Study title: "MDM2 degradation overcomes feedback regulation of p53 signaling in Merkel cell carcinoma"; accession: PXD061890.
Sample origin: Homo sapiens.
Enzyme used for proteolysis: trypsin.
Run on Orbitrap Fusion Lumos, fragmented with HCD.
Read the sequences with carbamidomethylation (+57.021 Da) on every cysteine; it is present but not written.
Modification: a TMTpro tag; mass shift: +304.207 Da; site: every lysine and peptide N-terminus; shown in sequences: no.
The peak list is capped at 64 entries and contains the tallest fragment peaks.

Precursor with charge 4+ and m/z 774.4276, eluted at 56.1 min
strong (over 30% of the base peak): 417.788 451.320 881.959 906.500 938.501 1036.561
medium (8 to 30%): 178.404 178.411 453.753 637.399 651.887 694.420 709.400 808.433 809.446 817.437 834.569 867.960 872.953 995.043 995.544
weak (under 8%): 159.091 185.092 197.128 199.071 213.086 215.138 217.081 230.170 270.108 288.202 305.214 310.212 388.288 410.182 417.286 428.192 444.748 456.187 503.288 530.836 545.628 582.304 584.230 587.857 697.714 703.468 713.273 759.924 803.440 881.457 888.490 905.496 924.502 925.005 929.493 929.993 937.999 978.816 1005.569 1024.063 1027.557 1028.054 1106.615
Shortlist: {"PKPENQDESELLTVPDGWK": "99%"}
Modified residues: only the fixed ones | Calculated monoisotopic mass: 3093.6804 Da | Precursor mass error: +0.3 ppm | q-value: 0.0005 | Source protein: KRR1 small subunit processome component homolog (KRR1, Q13601) | Protein positions: 23-41 | Stretches of unproven order: P1-K2, P3-E4, E8-S9
Annotated peaks: 881.959 is b10(2+) | 906.500 is y5 | 417.788 is b2(2+) | 938.501 is b11(2+) | 451.320 is y1 | 1036.561 is b13-H2O(2+) | 453.753 is y5(2+) | 694.420 is y3 | 709.400 is b7(2+) | 817.437 is b9(2+) | 809.446 is y4 | 872.953 is b10-H2O(2+) | 651.887 is b6(2+) | 995.544 is b12(2+) iso1 | 808.433 is b9-H2O(2+) | 834.569 is b2 | 637.399 is y2 | 995.043 is b12(2+) | 530.836 is b4(2+) | 587.857 is b5(2+) | 270.108 is int PDG | 213.086 is int PD | 888.490 is y5-H2O | 185.092 is int PD-CO | 305.214 is tag ion | 197.128 is int VP | 713.273 is int PENQDE | 929.993 is b11-NH3(2+) | 584.230 is int PENQD | 503.288 is y6(2+) | 159.091 is imm(W) | 217.081 is int ES | 199.071 is int ES-H2O | 929.493 is b11-H2O(2+) | 1005.569 is y6 | 1106.615 is y7 | 444.748 is y5-H2O(2+) | 456.187 is int PDGW | 215.138 is int LT